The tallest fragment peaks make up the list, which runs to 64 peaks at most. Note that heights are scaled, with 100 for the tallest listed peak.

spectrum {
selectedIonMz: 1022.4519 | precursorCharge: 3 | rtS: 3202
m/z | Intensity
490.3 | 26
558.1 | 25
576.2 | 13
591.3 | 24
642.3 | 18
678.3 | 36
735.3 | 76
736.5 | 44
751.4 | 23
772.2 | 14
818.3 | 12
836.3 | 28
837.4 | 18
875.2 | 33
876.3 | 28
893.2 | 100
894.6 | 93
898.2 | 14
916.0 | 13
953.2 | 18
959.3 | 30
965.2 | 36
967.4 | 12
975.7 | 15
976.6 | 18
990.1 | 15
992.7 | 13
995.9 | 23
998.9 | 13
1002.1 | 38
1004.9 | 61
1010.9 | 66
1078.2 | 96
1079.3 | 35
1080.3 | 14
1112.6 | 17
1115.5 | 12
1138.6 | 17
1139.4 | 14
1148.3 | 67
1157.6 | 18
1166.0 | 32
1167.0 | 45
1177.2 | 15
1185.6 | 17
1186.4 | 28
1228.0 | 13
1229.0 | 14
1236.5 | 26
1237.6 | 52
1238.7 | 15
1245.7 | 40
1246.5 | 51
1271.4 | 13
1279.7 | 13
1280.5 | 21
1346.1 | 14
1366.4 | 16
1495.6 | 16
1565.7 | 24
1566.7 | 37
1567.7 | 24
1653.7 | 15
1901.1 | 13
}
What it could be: {"(+42.01)-MEGSEPVAAHQGEEASC(+57.02)SSWGTGSTNK(+229.16)": "90%"}
Modified residues: acetylation on the N-terminus, carbamidomethylation on C17 and a TMT 6/10/11-plex tag on K27 | Elemental formula: C122[13C]4H194N35[15N]O49S2 | Monoisotopic mass: 3064.3341 Da | Precursor mass error: -0.1 ppm | Intensity explained: 33% | Bond coverage: 9 of 26 | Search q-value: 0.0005 | Residues whose order the peaks leave open: M1-E5, P6-V7, A8-A15, S16-W20, N26-K27
Marked peaks: 490.3 -> y2 | 591.3 -> y3 | 678.3 -> y4 | 735.3 -> y5 | 836.3 -> y6 | 893.2 -> y7 | 1245.7 -> y22++ | 576.2 -> b5 | 772.2 -> b7 | 1565.7 -> b15 | 1115.5 -> b21++ | 1166.0 -> b22++ | 998.9 -> y17-H2O++ | 1138.6 -> y20-H2O++ | 558.1 -> b5-H2O | 1185.6 -> b23-H2O++ | 1229.0 -> b24-H2O++ | 1236.5 -> b12 or y10-NH3 | 736.5 -> y5 isotope | 837.4 -> y6 isotope

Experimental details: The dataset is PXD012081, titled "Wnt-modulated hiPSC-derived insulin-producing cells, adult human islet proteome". Sample from Homo sapiens. Sample details: run type: fraction series; material: hiPSC-derived pancreatic endocrine cells and adult pancreatic islets (mixed in TMT pool); extract: basic pH reversed-phase peptide fraction. Digestion was done with trypsin. The instrument was Orbitrap Fusion, and the fragmentation method was CID. Fragments were measured at unit resolution, so match them within 0.5 m/z.